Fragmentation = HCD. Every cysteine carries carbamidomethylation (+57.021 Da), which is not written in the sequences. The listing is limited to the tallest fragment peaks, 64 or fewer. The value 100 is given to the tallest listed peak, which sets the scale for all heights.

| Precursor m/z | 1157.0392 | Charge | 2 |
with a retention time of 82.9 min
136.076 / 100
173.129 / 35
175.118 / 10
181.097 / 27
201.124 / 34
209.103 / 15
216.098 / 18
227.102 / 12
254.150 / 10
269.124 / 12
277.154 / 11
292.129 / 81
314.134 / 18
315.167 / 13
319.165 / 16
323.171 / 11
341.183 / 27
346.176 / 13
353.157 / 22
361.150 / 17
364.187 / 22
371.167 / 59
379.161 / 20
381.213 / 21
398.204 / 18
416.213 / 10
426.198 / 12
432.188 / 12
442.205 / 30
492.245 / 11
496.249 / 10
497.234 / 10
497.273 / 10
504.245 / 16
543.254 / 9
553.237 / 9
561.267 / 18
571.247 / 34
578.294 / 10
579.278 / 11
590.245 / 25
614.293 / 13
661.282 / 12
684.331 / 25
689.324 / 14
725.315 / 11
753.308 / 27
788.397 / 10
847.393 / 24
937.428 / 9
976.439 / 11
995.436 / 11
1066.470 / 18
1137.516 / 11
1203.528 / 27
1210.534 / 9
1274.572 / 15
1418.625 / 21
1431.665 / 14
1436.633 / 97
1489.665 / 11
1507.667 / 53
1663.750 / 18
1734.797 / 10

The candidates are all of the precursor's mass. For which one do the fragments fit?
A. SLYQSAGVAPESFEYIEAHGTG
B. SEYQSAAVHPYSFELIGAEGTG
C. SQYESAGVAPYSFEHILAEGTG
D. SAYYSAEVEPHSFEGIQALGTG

(A)

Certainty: confident, 99%
Assignments:
136.076 → Imm-Y
1436.633 → y13
292.129 → internal-YQ
371.167 → y4
1507.667 → y14
173.129 → a2
571.247 → y6
201.124 → b2
442.205 → y5
753.308 → internal-PESFEY
684.331 → y7
590.245 → internal-PESFE
847.393 → y8
353.157 → y4-H2O
364.187 → b3
1418.625 → y13-H2O
379.161 → internal-YQS
1663.750 → y16
561.267 → b5-H2O
216.098 → y3-H2O
314.134 → internal-PES
361.150 → internal-YQS-H2O
209.103 → internal-AH
689.324 → b7-H2O
315.167 → internal-SAGV
346.176 → b3-H2O
227.102 → internal-PE
661.282 → y12-H2O++
976.439 → y9
1489.665 → y14-H2O
277.154 → internal-LY
579.278 → b5
492.245 → b4
788.397 → b8-H2O
1734.797 → y17
553.237 → y6-H2O
1210.534 → y11